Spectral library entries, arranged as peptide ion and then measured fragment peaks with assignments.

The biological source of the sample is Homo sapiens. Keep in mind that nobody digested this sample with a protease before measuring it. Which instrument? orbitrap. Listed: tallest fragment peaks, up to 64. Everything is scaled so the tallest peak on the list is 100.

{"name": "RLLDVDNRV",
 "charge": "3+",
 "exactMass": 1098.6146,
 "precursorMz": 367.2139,
 "peaks": [[84.0440,2],[84.0816,9],[86.0972,26,"imm. L/I"],[88.0402,14,"imm. D"],[110.0720,11],[112.0876,3,"imm. R-NH3"],[118.0867,2,"y1"],[120.0812,2],[129.1030,14],[130.0655,3],[132.1024,3],[136.0759,4],[141.1031,3],[157.1091,5],[159.0917,2],[166.0861,2],[169.0970,2],[175.1195,2],[183.1498,2],[187.1081,6,"internal DV-CO"],[187.1443,2],[197.1652,2],[213.1429,3],[215.1030,2,"internal DV"],[225.1736,5],[229.1191,3,"internal LD"],[242.1985,9,"a2"],[253.1666,2,"b2-NH3"],[254.1256,2],[257.1609,3,"y2-NH3"],[269.1615,2],[270.1931,28,"b2"],[271.1520,1,"internal NR"],[272.1360,2],[274.1870,3,"y2"],[282.1812,1],[289.1631,15],[350.9332,2],[354.1776,2],[355.2825,9,"a3"],[371.2043,3,"y3-NH3"],[383.2777,21,"b3"],[386.1783,3,"internal DNR"],[388.2313,45,"y3"],[400.3030,3],[403.2263,2],[404.1906,12],[417.2444,4],[426.3191,13],[468.7699,1],[481.2787,5,"b4-NH3"],[485.2498,4,"y4-H2O"],[486.2343,3,"y4-NH3"],[496.2898,1],[498.3051,100,"b4"],[503.2592,53,"y4"],[584.3153,1,"y5-H2O"],[585.3386,2],[597.3791,5,"b5"],[602.3275,6,"y5"],[603.3420,2],[717.3530,5,"y6"],[732.3759,3],[738.4607,4]]}
Assignment confidence: secure

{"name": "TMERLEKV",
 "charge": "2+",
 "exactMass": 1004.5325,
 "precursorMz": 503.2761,
 "peaks": [[70.0649,10],[72.0817,19,"imm. V"],[73.0476,9],[74.0608,8,"a1"],[84.0454,4,"imm. E-H2O"],[84.0816,23,"imm. K-NH3"],[86.0973,14,"imm. L/I"],[91.0582,7],[101.0717,3],[104.0538,2,"imm. M"],[110.0719,6],[118.0870,7,"y1"],[120.0815,4],[129.1028,43],[136.0759,4],[147.1133,3],[149.0454,42],[157.0976,23],[157.1339,4],[167.0559,32],[205.1013,23,"a2"],[213.1504,2],[221.0853,13],[229.1558,2,"y2-NH3"],[233.0966,5,"b2"],[239.0957,10],[240.1357,3],[246.1819,8,"y2"],[281.0521,49],[299.0628,100],[326.9672,4],[341.0188,9],[344.9777,30],[359.0293,17],[415.0379,39],[444.7348,3,"b7 2+"],[452.7514,4,"y7 2+"],[453.7411,22],[466.8911,6],[468.8696,18],[480.2670,2],[484.9007,8],[485.2643,2],[486.8808,59],[494.2713,11,"precursor-H2O 2+"],[494.7614,6,"precursor-NH3 2+"],[518.2376,5,"b4"],[527.3341,3,"internal RLEK"],[528.2773,3,"internal ERLE"],[603.3197,5],[631.3214,4,"b5"],[638.3657,2],[644.4126,2,"y5"],[656.3729,18],[659.3234,3],[674.3871,3],[732.3737,9,"a6"],[756.4341,3,"y6-NH3"],[760.3680,23,"b6"],[773.4524,14,"y6"],[777.3909,3],[787.4150,3],[888.4586,5,"b7"],[906.4790,3]]}
Assignment confidence: secure

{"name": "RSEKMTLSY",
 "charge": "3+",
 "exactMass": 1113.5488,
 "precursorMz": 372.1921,
 "peaks": [[84.0814,5,"imm. K-NH3"],[86.0971,28,"imm. L/I"],[91.0584,15],[104.0535,5,"imm. M"],[110.0721,3],[119.0499,6],[120.0814,3],[123.0445,4],[129.0552,6],[129.1025,9],[136.0761,60,"imm. Y"],[142.1229,3],[147.0444,4],[165.0552,28],[169.1339,3],[182.0821,35,"y1"],[187.1447,8],[201.1123,2],[205.0989,2],[221.0814,4],[223.1080,3],[231.1234,4],[267.0011,2],[268.9794,2],[269.1140,6,"y2"],[278.6652,2],[285.0107,31],[285.6544,3],[293.1228,2],[300.0648,3],[329.1901,3],[336.1815,6],[340.0399,3],[355.0715,3],[356.0720,100],[358.1826,3,"b6-H2O 2+"],[367.1871,3,"b6 2+"],[390.2113,7],[392.6927,4],[401.7006,2],[453.2511,3],[501.2807,5,"b4"],[518.3032,2],[534.9941,7],[538.9518,4],[570.3063,4],[571.0127,84],[588.3118,3],[604.3253,2,"a5"],[614.3154,12,"b5-H2O"],[632.3214,3,"b5"],[640.0714,3],[656.3770,9],[689.3707,2],[691.3542,3],[701.3417,2],[707.3783,15],[715.3528,3,"b6-H2O"],[719.3486,3],[784.3776,3],[800.4454,6],[802.3901,6],[818.4565,13],[870.4498,7]]}
Assignment confidence: secure